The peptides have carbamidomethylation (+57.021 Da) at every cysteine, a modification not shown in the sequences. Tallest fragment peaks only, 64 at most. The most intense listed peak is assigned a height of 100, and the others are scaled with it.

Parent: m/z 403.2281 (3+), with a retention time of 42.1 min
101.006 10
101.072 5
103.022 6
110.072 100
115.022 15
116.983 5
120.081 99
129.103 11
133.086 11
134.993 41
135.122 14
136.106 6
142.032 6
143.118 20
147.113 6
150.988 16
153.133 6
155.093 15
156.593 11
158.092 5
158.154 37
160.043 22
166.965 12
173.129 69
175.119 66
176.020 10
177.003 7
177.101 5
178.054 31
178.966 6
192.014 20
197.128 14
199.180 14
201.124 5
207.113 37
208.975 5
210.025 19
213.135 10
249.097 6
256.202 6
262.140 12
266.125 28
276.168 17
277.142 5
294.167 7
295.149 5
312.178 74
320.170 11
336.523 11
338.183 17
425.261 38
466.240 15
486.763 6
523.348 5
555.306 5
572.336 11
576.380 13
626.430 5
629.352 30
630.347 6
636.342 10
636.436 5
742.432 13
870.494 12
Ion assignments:
- imm H, 110.072
- imm F, 120.081
- y(2), 312.178
- a(2), 173.129
- y(1), 175.119
- y(3), 425.261
- y(5), 629.352
- internal HQ, 266.125
- b(3), 338.183
- b(4), 466.240
- y(6), 742.432
- y(7), 870.494
- y(2)++, 156.593
- y(8)+++, 336.523
- y(4), 572.336
- b(3)-H2O, 320.170
- b(6), 636.342
- y(3)++, 213.135
- y(2)-H2O, 294.167
- b(2), 201.124
- y(1)-NH3, 158.092
- imm Q, 101.072
- y(2)-NH3, 295.149
- y(4)-NH3, 555.306
Potential peptides:
* SIHQLGFIHR	99%
Modified residues: none | Elemental formula: C55H86N18O13 | Theoretical neutral mass: 1206.6622 Da | Mass error: +0.2 ppm | Bond coverage: 8 of 9 | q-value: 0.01 | Protein match: Serine/threonine-protein kinase 38 (Stk38, Q91VJ4) | Location: 202-211 | Termini: one end was not made by the enzyme

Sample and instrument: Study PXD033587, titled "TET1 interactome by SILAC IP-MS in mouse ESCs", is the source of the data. Sample from Mus musculus. For digestion, trypsin was used. Mass spectrometer: LTQ Orbitrap Velos. Fragmentation method: HCD.